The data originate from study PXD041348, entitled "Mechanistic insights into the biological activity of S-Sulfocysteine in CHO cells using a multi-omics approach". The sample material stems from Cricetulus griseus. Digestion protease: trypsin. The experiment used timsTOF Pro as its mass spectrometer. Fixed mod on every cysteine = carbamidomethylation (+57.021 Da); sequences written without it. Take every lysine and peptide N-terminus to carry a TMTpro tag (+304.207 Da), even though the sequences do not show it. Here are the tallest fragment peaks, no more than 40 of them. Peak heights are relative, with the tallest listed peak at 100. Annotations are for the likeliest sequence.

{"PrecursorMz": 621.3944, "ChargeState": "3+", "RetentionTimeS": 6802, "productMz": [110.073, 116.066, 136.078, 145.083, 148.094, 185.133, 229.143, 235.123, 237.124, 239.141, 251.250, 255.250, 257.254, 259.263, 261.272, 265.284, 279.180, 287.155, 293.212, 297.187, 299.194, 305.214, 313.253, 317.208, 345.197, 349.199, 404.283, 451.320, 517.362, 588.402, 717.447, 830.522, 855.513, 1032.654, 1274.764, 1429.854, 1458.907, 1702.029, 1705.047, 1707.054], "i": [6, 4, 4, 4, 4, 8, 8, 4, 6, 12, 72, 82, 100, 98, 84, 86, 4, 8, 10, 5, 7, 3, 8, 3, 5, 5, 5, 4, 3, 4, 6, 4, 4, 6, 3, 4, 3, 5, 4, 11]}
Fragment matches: 451.320: y1, 1032.654: y6, 1274.764: y8, 1458.907: y10, 404.283: b1, 517.362: b2, 588.402: b3, 717.447: b4, 830.522: b5, 305.214: tag ion
Match: VLAELPQSLRK (prob. 0.90)
Mods: only the fixed ones
Mass error: -1.7 ppm
Bond coverage: 6 of 10
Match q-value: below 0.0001
Taxon: Cricetulus griseus
Order taken from the database: P6-R10